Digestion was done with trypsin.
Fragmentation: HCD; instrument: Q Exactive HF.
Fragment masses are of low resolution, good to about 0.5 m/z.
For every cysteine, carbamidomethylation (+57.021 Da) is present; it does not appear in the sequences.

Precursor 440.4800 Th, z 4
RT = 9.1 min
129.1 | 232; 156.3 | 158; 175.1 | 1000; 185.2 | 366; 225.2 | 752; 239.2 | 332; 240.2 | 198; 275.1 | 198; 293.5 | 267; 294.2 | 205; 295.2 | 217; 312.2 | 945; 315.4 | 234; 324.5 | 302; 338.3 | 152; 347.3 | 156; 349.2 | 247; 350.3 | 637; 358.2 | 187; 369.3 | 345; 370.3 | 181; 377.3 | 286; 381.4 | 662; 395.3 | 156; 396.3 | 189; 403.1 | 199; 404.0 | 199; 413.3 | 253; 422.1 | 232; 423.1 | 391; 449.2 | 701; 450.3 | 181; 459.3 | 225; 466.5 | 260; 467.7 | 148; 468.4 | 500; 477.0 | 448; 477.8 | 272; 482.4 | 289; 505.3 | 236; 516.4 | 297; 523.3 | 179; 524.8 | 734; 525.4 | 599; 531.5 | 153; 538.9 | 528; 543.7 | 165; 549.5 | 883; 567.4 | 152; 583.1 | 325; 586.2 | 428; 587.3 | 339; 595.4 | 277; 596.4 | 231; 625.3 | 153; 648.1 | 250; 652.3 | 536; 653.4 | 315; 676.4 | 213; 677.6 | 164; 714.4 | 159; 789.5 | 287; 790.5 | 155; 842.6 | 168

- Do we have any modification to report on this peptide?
  Negative.

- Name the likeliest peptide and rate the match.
  1) LVRPEGHQQQHHHR [0.99]

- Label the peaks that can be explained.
  m/z 175.1: y1
m/z 185.2: a2 or b3^2
m/z 225.2: y3^2
m/z 295.2: y2-NH3
m/z 312.2: y2
m/z 324.5: y7^3
m/z 369.3: b3
m/z 395.3: b7^2
m/z 449.2: y3
m/z 450.3: y3 M+1
m/z 459.3: b8^2
m/z 523.3: b9^2
m/z 549.5: y13^3
m/z 583.1: y9^2
m/z 586.2: y4
m/z 595.4: b5
m/z 652.3: b6
m/z 714.4: y5
m/z 789.5: b7
m/z 790.5: b7 M+1